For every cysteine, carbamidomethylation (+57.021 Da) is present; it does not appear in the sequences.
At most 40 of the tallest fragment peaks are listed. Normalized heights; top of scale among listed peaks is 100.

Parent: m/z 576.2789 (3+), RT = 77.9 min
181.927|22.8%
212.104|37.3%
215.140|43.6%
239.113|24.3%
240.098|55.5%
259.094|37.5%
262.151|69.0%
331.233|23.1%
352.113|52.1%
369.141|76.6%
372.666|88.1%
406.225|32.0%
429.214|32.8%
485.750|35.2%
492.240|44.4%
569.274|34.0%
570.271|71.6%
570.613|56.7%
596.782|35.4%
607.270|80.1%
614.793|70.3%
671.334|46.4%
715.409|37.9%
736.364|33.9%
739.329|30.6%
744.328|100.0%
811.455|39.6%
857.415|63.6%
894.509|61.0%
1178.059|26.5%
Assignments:
ion	m/z
y2	262.151
y4	492.240
y5	607.270
y6	744.328
y6++	372.666
y7	857.415
y7++	429.214
y8++	485.750
y10++	614.793
y11++	671.334
b2-H2O	239.113
b2-NH3	240.098
b3-NH3	369.141
b6-H2O	739.329
precursor-H2O+++	570.271
precursor-NH3+++	570.613
internal EE	259.094
Best match: QQELEEILHDTESR (0.99)
Explained intensity: 67%
Backbone bonds with an ion: 8 of 13
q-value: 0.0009
Source protein: Myosin motor domain-containing protein (RvY_13550-1, A0A1D1VTG9)
Protein positions: 928-941
Organism: Ramazzottius varieornatus

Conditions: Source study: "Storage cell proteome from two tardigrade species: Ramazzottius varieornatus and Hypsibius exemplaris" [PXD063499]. The study covers Ramazzottius varieornatus and Hypsibius exemplaris. Experimental condition: material: storage cells; treatment: starved 48 h. Cleaved with trypsin. Setup: Orbitrap Exploris 480, HCD.